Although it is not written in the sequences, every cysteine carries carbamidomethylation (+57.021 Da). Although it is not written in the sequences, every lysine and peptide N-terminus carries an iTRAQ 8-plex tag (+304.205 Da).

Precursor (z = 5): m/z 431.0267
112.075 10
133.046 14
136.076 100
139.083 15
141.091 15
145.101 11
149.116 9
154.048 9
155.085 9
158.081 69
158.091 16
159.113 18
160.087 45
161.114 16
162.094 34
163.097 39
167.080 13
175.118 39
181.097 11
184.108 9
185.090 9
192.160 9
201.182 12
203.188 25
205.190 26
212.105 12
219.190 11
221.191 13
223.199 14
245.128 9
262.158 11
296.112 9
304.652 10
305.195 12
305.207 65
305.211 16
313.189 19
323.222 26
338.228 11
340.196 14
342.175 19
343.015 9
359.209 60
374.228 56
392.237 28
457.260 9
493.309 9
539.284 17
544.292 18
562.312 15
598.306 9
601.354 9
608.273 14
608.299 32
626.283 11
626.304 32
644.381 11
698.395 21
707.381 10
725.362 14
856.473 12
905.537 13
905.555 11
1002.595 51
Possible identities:
#1 SM(+15.99)SVYCTPNKPSR (99%)
PTMs: oxidation on M2
Chemical formula: C77[13C]14H151N25[15N]2O28S2
Calculated mass: 2150.1074 Da
Source protein: Sarcoplasmic/endoplasmic reticulum calcium ATPase 2 (ATP2A2, Q00779)
Position in protein: 493-505
Precursor neutral mass: 2150.097 Da
Ion assignments: 175.118 (y1) | 359.209 (y3) | 905.555 (y5) | 1002.595 (y6) | 392.237 (b1) | 539.284 (b2) | 626.304 (b3) | 158.091 (y1-NH3) | 245.128 (y2-NH3) | 342.175 (y3-NH3) | 562.312 (b3-CH4SO) | 608.299 (b3-H2O) | 707.381 (b4-H2O) | 598.306 (a3) | 136.076 (Y immonium) | 305.211 (tag ion)

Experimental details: The sample comes from Felis catus. Experimental condition: time: 7 days post-infection. Protease for the digest: trypsin. The instrument in this experiment was TripleTOF 5600.